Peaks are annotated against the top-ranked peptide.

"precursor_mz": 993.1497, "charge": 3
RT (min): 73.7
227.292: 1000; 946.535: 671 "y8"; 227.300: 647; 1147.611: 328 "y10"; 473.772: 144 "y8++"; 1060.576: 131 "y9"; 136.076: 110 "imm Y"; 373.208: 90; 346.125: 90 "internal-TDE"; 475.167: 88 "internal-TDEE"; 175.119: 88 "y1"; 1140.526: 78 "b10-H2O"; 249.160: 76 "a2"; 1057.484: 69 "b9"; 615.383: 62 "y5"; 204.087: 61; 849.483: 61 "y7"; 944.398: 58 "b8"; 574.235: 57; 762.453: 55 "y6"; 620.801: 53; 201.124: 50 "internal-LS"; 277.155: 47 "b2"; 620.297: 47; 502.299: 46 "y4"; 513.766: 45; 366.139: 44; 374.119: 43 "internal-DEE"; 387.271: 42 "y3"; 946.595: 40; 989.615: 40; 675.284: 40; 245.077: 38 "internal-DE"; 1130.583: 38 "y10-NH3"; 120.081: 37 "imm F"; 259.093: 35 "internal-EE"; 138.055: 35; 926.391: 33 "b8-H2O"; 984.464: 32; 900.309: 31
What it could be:
* YLSSNYSEITVTDEEVSNPSFLDLVR (90%)
Mods: none; Chemical formula: C131H201N31O48; Calculated mass: 2976.4240 Da; Precursor mass error: +1.1 ppm; Share of listed intensity explained: 53%; Bond coverage: 12 of 25; Protein match: Solute carrier family 22 member 3 (SLC22A3, O75751); Observed mass: 2976.427 Da; Order taken from the database: Y1-L2, S3-E8, T10-V16, L24-V25

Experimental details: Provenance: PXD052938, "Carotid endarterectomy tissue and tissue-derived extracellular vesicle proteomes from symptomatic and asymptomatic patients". organism=Homo sapiens. The proteins were cleaved with trypsin. Fragmentation: HCD; instrument: Orbitrap Exploris 480.